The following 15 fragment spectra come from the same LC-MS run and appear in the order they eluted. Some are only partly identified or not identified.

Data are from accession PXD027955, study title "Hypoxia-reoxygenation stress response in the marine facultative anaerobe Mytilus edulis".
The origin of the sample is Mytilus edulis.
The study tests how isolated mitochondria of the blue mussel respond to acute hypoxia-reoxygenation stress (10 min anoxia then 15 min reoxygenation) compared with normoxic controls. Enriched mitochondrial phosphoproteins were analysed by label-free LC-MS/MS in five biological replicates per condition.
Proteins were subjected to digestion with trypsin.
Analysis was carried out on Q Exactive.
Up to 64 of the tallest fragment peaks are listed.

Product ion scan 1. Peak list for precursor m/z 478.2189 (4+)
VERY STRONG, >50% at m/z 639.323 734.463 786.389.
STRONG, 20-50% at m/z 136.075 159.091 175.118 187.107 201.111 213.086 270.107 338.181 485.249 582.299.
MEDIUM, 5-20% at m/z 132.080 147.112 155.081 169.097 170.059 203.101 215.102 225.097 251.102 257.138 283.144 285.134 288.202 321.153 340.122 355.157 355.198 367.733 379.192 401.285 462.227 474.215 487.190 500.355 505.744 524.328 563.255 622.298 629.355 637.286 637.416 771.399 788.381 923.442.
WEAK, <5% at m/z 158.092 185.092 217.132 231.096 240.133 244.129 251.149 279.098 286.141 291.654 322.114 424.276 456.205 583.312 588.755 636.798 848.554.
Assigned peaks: 639.323 -> y5, 786.389 -> y6, 175.118 -> y1, 136.075 -> immonium Y, 582.299 -> y4, 338.181 -> y2, 213.086 -> b2-H2O, 485.249 -> y3, 462.227 -> y7(2+), 225.097 -> internal SH, 340.122 -> internal DSH, 251.102 -> internal DY-CO, 487.190 -> internal FDSH, 474.215 -> b4, 203.101 -> a2, 155.081 -> internal GP, 321.153 -> y2-NH3, 637.286 -> b5, 283.144 -> y4-NH3(2+), 285.134 -> internal HF, 622.298 -> y5-NH3, 563.255 -> y9(2+), 505.744 -> y8(2+), 257.138 -> internal HF-CO, 923.442 -> y7, 456.205 -> b4-H2O, 279.098 -> internal DY, 231.096 -> b2, 291.654 -> y4(2+), 322.114 -> internal DSH-H2O, 158.092 -> y1-NH3, 244.129 -> internal KD, 636.798 -> y10(2+)
Ranking: {"TEKDYFDSHFGPFYR with an M+1 precursor": "99%"}
Chemical formula: C90H117N21O26

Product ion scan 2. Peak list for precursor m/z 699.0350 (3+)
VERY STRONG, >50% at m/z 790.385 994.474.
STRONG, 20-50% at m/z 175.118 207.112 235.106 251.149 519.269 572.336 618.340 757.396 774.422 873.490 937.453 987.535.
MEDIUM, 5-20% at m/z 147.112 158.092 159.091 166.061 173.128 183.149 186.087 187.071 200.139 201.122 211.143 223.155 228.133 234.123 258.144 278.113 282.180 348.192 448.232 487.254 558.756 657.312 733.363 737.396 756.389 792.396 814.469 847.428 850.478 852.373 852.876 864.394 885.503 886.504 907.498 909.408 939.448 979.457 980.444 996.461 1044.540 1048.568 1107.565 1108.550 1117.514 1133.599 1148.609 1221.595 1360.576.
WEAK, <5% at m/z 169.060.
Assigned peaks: 994.474 -> y9, 790.385 -> y7, 618.340 -> y5, 251.149 -> b2, 937.453 -> y8, 774.422 -> b8, 987.535 -> b10, 519.269 -> y4, 175.118 -> y1, 873.490 -> b9, 757.396 -> b8-NH3, 1221.595 -> y11, 733.363 -> y6, 1107.565 -> y10, 200.139 -> internal NL-CO, 211.143 -> internal PL, 228.133 -> internal NL, 158.092 -> y1-NH3, 448.232 -> y3, 223.155 -> a2, 186.087 -> internal GQ, 282.180 -> internal PLA, 183.149 -> internal PL-CO
Ranking: {"IHPLAGQGVNLGFGDVAC[Carbamidomethyl]LR with an M+1 precursor": "99%"}
Chemical formula: C92H148N28O26S

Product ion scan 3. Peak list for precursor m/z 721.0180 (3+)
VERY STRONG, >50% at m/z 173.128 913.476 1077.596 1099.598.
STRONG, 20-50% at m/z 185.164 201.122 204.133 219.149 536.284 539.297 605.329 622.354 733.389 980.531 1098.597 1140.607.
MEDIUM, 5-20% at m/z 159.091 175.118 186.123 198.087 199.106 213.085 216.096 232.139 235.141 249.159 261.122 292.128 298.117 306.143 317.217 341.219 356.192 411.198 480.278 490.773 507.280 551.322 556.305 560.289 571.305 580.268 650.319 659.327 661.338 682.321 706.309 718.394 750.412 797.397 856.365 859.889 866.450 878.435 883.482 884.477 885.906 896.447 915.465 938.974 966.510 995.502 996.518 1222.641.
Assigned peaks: 173.128 -> a2, 913.476 -> y8, 1140.607 -> y11, 622.354 -> y6, 204.133 -> y2, 605.329 -> y6-NH3, 201.122 -> b2, 733.389 -> y7-NH3, 317.217 -> y3, 480.278 -> y4, 750.412 -> y7, 896.447 -> y8-NH3, 551.322 -> y5, 306.143 -> internal AAY, 856.365 -> b9-NH3, 186.123 -> y2-H2O
Ranking: {"SINTDEAAAM[Oxidation]GAVYQAAYLGK with an M+1 precursor": "85%"}
Chemical formula: C93H146N24O33S

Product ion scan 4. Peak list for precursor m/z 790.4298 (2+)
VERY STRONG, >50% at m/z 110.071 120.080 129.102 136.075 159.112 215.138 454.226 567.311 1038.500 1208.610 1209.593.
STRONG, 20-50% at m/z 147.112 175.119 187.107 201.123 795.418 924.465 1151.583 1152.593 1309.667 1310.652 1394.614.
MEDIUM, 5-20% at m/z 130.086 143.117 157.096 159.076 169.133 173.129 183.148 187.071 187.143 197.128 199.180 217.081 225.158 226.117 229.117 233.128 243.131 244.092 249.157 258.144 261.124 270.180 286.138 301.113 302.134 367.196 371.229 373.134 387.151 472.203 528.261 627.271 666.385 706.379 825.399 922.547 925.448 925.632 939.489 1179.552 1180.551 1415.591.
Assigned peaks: 1038.500 -> y9, 1208.610 -> y11, 136.075 -> immonium Y, 129.102 -> a2, 454.226 -> y4, 567.311 -> y5, 215.138 -> internal LT, 147.112 -> y1, 795.418 -> y7, 924.465 -> y8, 1152.593 -> y10 13C, 1309.667 -> y12, 1151.583 -> y10, 201.123 -> internal LS, 373.134 -> internal NEE, 666.385 -> y6, 187.143 -> internal LT-CO, 229.117 -> internal EV, 197.128 -> internal LT-H2O, 270.180 -> b3, 244.092 -> internal NE, 371.229 -> b4, 157.096 -> b2, 258.144 -> internal LSG, 367.196 -> y3, 159.076 -> internal TG, 130.086 -> y1-NH3, 173.129 -> internal LS-CO, 472.203 -> internal NEEV
Ranking: {"GVLTGINEEVLSGYK with an M+1 precursor": "90%"}
Chemical formula: C70H115N17O24

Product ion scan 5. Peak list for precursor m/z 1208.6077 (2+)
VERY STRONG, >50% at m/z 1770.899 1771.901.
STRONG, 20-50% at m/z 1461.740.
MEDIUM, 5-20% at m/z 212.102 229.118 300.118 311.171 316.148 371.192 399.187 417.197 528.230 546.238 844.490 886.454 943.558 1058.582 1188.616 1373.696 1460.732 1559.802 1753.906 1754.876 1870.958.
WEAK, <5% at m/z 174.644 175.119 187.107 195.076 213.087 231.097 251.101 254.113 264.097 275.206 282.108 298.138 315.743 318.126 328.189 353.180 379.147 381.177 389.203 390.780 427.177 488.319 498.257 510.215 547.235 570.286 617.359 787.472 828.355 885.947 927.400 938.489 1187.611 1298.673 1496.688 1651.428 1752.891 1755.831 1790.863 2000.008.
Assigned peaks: 1771.901 -> y16 13C, 1770.899 -> y16, 1461.740 -> y13 13C, 1460.732 -> y13, 399.187 -> b4-H2O, 943.558 -> y9, 844.490 -> y8, 1753.906 -> y16-H2O 13C, 528.230 -> b5-H2O, 546.238 -> b5, 417.197 -> b4, 300.118 -> b3-H2O, 886.454 -> y16(2+) 13C, 212.102 -> internal PN, 1373.696 -> y12, 316.148 -> internal SVE, 1188.616 -> y11 13C, 229.118 -> internal VE, 1058.582 -> y10, 1559.802 -> y14, 311.171 -> internal VPN, 885.947 -> y16(2+), 187.107 -> internal SV, 1752.891 -> y16-H2O, 298.138 -> internal SVE-H2O, 787.472 -> y7, 213.087 -> b2-H2O, 1187.611 -> y11, 318.126 -> b3, 617.359 -> y5, 231.097 -> b2, 488.319 -> y4, 275.206 -> y2, 389.203 -> a4
Ranking: {"ETSVEVPNVSWEDVGGLENVKK with an M+1 precursor": "95%"}
Chemical formula: C105H167N27O38

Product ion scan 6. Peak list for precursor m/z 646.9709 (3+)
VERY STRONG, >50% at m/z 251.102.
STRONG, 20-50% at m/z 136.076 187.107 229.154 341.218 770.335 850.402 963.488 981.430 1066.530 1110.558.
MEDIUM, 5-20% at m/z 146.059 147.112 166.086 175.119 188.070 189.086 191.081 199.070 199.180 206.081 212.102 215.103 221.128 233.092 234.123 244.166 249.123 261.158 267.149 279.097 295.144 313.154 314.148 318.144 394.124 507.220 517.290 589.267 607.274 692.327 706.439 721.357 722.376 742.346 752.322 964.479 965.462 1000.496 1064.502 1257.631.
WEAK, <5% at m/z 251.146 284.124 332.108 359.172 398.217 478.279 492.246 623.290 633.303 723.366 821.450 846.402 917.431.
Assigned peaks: 251.102 -> a2, 341.218 -> y3, 136.076 -> immonium Y, 963.488 -> y8, 850.402 -> y7, 1110.558 -> y9, 187.107 -> internal VS, 279.097 -> b2, 244.166 -> y2, 394.124 -> b3, 215.103 -> internal DV, 721.357 -> y6, 1257.631 -> y10, 147.112 -> y1, 189.086 -> internal ST, 267.149 -> internal FF-CO, 261.158 -> internal FL, 249.123 -> internal TF, 295.144 -> internal FF, 221.128 -> internal TF-CO, 723.366 -> y12(2+), 478.279 -> y4
Ranking: {"DYDVSTFFLEENHPPK with an M+1 precursor": "99%"}
Chemical formula: C89H124N20O29

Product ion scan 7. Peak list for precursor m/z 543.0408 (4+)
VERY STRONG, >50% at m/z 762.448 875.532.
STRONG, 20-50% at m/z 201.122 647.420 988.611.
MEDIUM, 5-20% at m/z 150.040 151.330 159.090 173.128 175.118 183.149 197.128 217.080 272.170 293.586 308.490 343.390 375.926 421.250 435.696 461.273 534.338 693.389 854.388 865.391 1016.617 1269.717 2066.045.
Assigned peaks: 762.448 -> y6, 875.532 -> y7, 201.122 -> b2, 647.420 -> y5, 988.611 -> y8, 534.338 -> y4, 1269.717 -> y11, 175.118 -> y1, 421.250 -> y3, 173.128 -> a2, 217.080 -> internal SE
Ranking: {"LSEM[Oxidation]GQHVGSHLLDLLFVR with an M+2 precursor": "95%"}
Chemical formula: C96H155N27O28S

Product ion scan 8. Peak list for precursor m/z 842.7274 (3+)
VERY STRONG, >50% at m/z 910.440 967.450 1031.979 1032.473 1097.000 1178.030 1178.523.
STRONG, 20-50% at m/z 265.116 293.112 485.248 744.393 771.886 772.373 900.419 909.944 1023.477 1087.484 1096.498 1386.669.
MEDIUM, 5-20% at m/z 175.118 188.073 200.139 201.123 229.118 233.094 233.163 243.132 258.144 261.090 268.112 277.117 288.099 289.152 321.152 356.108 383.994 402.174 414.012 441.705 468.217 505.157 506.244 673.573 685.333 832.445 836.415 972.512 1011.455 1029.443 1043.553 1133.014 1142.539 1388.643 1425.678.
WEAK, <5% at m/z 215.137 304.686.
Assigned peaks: 1178.523 -> y18(2+) 13C, 1032.473 -> y16(2+) 13C, 1097.000 -> y17(2+) 13C, 1178.030 -> y18(2+), 910.440 -> y14(2+) 13C, 967.450 -> y15(2+), 1031.979 -> y16(2+), 909.944 -> y14(2+), 1096.498 -> y17(2+), 1386.669 -> y11, 771.886 -> y12(2+), 772.373 -> y6, 265.116 -> internal YE-CO, 293.112 -> internal YE, 900.419 -> y7, 485.248 -> y3, 1087.484 -> y17-H2O(2+), 1023.477 -> y16-NH3(2+), 1142.539 -> y9, 685.333 -> y5, 836.415 -> y13(2+), 1011.455 -> y8-H2O, 468.217 -> y3-NH3, 175.118 -> y1, 1029.443 -> y8, 277.117 -> internal FE, 441.705 -> y7-H2O(2+), 243.132 -> y3(2+), 321.152 -> y2-NH3
Ranking: {"AVYEEDFERPFLEQSAEFYR with an M+1 precursor": "99%"}
Chemical formula: C116H161N27O37

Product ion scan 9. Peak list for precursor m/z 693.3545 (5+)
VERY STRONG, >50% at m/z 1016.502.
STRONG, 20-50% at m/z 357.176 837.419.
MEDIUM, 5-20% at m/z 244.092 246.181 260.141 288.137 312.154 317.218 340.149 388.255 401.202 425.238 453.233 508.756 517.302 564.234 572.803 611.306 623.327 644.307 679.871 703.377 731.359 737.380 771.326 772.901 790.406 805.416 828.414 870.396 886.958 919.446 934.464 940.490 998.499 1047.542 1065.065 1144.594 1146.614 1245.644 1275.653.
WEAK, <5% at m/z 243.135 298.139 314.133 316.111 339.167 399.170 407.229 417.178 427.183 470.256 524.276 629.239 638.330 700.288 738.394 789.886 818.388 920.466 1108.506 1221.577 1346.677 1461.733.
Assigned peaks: 1016.502 -> y9, 357.176 -> b3, 837.419 -> y15(2+), 772.901 -> y14(2+), 737.380 -> y13(2+), 244.092 -> internal NE, 940.490 -> y25(3+), 1144.594 -> y10, 388.255 -> y4, 1245.644 -> y11, 790.406 -> y7, 340.149 -> b3-NH3, 508.756 -> y9(2+), 998.499 -> y26(3+), 572.803 -> y10(2+), 679.871 -> y12(2+), 288.137 -> internal LC[Propionamide], 828.414 -> y15-H2O(2+), 246.181 -> y2, 886.958 -> y16(2+), 317.218 -> y3, 870.396 -> b7, 260.141 -> internal LC[Propionamide]-CO, 623.327 -> y11(2+), 644.307 -> b5, 453.233 -> b4-NH3, 517.302 -> y5, 401.202 -> internal ADLT, 703.377 -> y6, 919.446 -> y8, 700.288 -> internal PESWEA, 417.178 -> internal ELC[Propionamide], 243.135 -> internal EL, 427.183 -> internal PEAE, 298.139 -> internal PEA, 399.170 -> internal ELC[Propionamide]-H2O, 316.111 -> internal EAD, 314.133 -> internal PES, 470.256 -> b4, 339.167 -> b3-H2O
Ranking: {"LNELC[Propionamide]PEAEHKLEIVEADLTKPESWEAAVK": "75%"}

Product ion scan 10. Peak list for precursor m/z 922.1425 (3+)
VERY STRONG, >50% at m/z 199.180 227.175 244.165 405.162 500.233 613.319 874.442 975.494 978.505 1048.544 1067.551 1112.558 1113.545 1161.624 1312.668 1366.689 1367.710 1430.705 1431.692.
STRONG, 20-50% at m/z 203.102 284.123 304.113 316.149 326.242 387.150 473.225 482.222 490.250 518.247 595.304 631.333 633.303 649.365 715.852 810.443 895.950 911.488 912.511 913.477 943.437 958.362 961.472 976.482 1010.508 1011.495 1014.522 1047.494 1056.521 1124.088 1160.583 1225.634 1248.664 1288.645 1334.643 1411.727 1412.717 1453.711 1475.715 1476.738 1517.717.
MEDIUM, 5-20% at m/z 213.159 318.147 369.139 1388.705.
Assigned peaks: 500.233 -> b5-H2O, 244.165 -> y2, 1112.558 -> y10, 975.494 -> y9, 1312.668 -> y12, 405.162 -> b4, 613.319 -> y11(2+), 1067.551 -> y19(2+), 874.442 -> y8, 518.247 -> b5, 961.472 -> y17(2+), 1248.664 -> y12-CH4SO, 203.102 -> b2, 387.150 -> b4-H2O, 316.149 -> internal SDL, 631.333 -> b6, 1475.715 -> y13, 490.250 -> a5, 304.113 -> internal TSD, 1411.727 -> y13-CH4SO, 326.242 -> internal LIV, 1225.634 -> y11, 810.443 -> y8-CH4SO, 1124.088 -> y20(2+), 633.303 -> y5, 895.950 -> y16(2+), 318.147 -> internal VMS
Ranking: {"TTSDLLIVMSN[Deamidated]LYSLHTGALQM[Oxidation]NPK": "50%", "TTSDLLIVMSNLYSLHTGALQM[Oxidation]NPK with an M+1 precursor": "40%"}
Deamidation and a 13C precursor both add about 1 Da.

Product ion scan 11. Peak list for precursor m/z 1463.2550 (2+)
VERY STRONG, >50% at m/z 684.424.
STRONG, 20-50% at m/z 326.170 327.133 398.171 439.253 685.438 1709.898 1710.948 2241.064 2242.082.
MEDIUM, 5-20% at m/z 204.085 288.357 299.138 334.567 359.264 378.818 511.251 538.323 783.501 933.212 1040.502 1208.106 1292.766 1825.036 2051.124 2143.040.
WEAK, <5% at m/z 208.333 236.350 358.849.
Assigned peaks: 684.424 -> y6, 326.170 -> internal PLD, 2242.082 -> b21 13C, 398.171 -> b3, 1709.898 -> y16, 439.253 -> internal PLDL, 327.133 -> b2, 2241.064 -> b21, 299.138 -> a2, 783.501 -> y7, 538.323 -> internal PLDLV, 1292.766 -> y12, 511.251 -> b4, 359.264 -> y3
Ranking: {"YYALC[Carbamidomethyl]GFGGLLSC[Carbamidomethyl]GITHTAVVPLDLVK with an M+1 precursor": "90%"}
Chemical formula: C134H210N32O37S2

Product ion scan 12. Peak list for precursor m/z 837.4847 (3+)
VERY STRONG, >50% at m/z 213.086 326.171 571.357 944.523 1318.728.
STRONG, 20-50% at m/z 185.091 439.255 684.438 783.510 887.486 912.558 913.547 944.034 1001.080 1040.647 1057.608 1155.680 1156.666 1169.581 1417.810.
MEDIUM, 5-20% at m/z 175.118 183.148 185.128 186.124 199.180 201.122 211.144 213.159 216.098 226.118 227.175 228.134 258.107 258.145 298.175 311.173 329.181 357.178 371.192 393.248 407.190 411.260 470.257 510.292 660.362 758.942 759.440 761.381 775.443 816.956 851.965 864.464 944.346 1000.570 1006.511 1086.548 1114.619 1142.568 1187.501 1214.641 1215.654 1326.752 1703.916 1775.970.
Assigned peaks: 326.171 -> internal PDI, 571.357 -> y5, 1318.728 -> y11, 912.558 -> y8, 1155.680 -> y10, 1417.810 -> y12, 1001.080 -> y18(2+) 13C, 1040.647 -> y9, 684.438 -> y6, 887.486 -> y16(2+), 783.510 -> y7, 944.034 -> y17(2+), 439.255 -> internal PDII, 298.175 -> internal IPS, 411.260 -> internal IPSL, 1000.570 -> y18(2+), 851.965 -> y15(2+), 357.178 -> internal AADV, 759.440 -> y13(2+) 13C, 258.107 -> internal AAD, 371.192 -> internal LAAD, 175.118 -> y1, 1114.619 -> y20(2+), 758.942 -> y13(2+), 185.128 -> b2, 510.292 -> b5, 407.190 -> internal YDK
Ranking: {"LAPDIILAADVVYDKEVIPSLVR with an M+1 precursor": "99%"}
Chemical formula: C116H193N27O34

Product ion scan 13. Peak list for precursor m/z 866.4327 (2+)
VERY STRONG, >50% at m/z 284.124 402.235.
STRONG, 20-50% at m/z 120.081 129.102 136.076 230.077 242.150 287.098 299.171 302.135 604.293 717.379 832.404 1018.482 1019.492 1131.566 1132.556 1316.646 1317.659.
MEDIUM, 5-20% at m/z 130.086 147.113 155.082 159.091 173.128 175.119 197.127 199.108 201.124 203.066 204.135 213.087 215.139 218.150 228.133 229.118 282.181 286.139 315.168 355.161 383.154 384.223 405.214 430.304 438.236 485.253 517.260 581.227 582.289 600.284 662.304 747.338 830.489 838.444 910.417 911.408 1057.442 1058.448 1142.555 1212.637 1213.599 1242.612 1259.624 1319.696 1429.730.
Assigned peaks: 402.235 -> y4, 284.124 -> b3-H2O, 1019.492 -> y9 13C, 1018.482 -> y9, 302.135 -> b3, 1317.659 -> y12 13C, 832.404 -> y8, 129.102 -> y1-H2O, 1316.646 -> y12, 299.171 -> internal LGQ, 604.293 -> y6, 717.379 -> y7, 1131.566 -> y10, 242.150 -> internal QI, 204.135 -> y2, 147.113 -> y1, 159.091 -> immonium W, 517.260 -> y5, 203.066 -> b2, 229.118 -> internal DL, 1259.624 -> y11, 384.223 -> y4-H2O, 173.128 -> internal LS-CO, 201.124 -> internal LS, 199.108 -> internal PT, 1429.730 -> y13, 582.289 -> b6-H2O, 130.086 -> y1-NH3, 485.253 -> internal GQIW, 213.087 -> internal DP
Ranking: {"DSVLGQIWDLSDPTGK with an M+1 precursor": "99%"}
Chemical formula: C76H119N19O27

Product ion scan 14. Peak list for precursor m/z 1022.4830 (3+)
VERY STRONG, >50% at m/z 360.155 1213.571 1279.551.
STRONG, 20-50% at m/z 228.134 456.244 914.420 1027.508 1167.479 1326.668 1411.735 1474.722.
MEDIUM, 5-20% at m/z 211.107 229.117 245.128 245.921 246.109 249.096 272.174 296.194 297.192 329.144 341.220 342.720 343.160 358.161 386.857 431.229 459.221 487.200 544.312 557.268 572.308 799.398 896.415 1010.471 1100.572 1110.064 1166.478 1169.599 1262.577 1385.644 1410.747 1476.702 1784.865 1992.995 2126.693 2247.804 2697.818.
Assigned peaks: 360.155 -> internal PFD, 1213.571 -> y10, 1279.551 -> b11, 1326.668 -> y11, 1167.479 -> b10 13C, 1027.508 -> y9, 914.420 -> y8, 459.221 -> internal PFDV, 799.398 -> y7, 1166.478 -> b10, 1784.865 -> y15, 1010.471 -> y9-NH3, 896.415 -> y8-H2O, 557.268 -> y5, 358.161 -> internal DIE, 572.308 -> internal PFDVI, 329.144 -> b3
Ranking: {"NVDANM[Oxidation]DKFDIPFDVIWLDIEHTDGK with an M+2 precursor": "90%"}
Chemical formula: C137H203N33O45S

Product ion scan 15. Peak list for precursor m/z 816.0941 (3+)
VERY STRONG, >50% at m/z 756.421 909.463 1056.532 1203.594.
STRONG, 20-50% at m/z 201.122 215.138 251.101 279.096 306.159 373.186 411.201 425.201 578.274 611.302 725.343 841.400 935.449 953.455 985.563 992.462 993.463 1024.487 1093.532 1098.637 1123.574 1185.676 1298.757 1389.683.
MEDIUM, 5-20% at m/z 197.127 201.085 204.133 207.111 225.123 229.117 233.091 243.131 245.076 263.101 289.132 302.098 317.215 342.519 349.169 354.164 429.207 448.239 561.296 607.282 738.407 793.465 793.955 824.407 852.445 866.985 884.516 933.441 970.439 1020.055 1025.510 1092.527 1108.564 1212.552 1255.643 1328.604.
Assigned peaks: 756.421 -> y7, 1185.676 -> y11, 251.101 -> a2, 279.096 -> b2, 1298.757 -> y12, 985.563 -> y9, 1098.637 -> y10, 204.133 -> y2, 793.465 -> y15(2+), 884.516 -> y8, 866.985 -> y16(2+), 738.407 -> y7-H2O, 317.215 -> y3, 302.098 -> internal DEG
Ranking: {"YDEGTFFSSILSLTKPVNELGK with an M+1 precursor": "99%"}
Chemical formula: C112H173N25O36